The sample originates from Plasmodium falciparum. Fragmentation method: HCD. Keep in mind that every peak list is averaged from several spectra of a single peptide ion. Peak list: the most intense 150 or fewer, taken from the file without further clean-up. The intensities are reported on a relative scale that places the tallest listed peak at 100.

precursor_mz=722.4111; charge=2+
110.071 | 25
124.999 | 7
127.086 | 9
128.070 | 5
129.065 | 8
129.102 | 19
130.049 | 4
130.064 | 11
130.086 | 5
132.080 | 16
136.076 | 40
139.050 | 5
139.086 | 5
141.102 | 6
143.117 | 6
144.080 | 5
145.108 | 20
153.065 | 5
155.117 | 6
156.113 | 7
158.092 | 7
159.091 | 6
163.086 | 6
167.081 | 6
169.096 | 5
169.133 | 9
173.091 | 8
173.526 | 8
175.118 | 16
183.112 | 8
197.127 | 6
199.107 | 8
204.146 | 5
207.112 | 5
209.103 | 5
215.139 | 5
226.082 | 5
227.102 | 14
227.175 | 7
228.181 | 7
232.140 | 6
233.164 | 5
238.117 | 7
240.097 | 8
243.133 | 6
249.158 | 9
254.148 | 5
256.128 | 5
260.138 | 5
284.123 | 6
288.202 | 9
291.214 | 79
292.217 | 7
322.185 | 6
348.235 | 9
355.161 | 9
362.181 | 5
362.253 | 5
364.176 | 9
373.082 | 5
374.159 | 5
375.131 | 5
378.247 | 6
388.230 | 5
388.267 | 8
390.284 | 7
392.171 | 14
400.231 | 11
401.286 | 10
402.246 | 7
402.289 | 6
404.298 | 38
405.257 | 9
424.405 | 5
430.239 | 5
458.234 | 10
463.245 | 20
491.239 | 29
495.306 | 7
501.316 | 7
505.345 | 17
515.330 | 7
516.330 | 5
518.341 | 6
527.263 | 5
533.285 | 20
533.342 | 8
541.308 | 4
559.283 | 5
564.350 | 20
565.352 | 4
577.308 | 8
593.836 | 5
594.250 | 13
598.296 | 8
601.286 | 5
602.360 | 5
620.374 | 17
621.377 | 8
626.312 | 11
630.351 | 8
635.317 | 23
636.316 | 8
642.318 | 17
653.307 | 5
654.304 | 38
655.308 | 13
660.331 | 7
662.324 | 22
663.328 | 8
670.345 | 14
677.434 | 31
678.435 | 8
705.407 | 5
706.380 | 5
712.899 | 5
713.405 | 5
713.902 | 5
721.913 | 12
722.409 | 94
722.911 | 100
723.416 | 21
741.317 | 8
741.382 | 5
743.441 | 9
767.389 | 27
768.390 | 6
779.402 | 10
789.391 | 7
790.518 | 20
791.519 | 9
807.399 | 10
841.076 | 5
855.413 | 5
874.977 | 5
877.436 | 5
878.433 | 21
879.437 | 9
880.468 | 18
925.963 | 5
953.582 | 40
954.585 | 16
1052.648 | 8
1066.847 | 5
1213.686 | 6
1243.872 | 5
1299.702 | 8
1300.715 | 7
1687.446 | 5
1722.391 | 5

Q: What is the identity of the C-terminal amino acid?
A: Arginine [R].

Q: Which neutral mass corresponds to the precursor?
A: 1442.808 Da, from (m/z − 1.00728) × 2.

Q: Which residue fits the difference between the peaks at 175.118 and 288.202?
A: It works out to 113.084, which fits leucine or isoleucine (L/I) (residue mass 113.084).

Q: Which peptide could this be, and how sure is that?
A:
1. [+144.1021]-SC[+57.0215]VYLLYLLR | 0.99

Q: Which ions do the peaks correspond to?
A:
imm Y	136.076
cleaved tag	145.108
y1-NH3	158.092
y1	175.118
a1	204.146
b1	232.140
y2	288.202
a2	364.176
b2-H2O	374.159
b2	392.171
y3	401.286
a3	463.245
b3	491.239
y4	564.350
y4 isotope	565.352
a4	626.312
b4	654.304
b4 isotope	655.308
y5	677.434
y5 isotope	678.435
precursor++	722.409
precursor++ isotope	722.911
precursor++ 2nd isotope	723.416
b5	767.389
b5 isotope	768.390
y6	790.518
y6 isotope	791.519
b6	880.468
y7	953.582
y7 isotope	954.585
y8	1052.648

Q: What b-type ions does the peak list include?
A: b1, b2, b3, b4, b5 and b6.

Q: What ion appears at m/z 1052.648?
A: The peak at m/z 1052.648 comes from y8, that is, the last 8 residues (VYLLYLLR), charge 1+.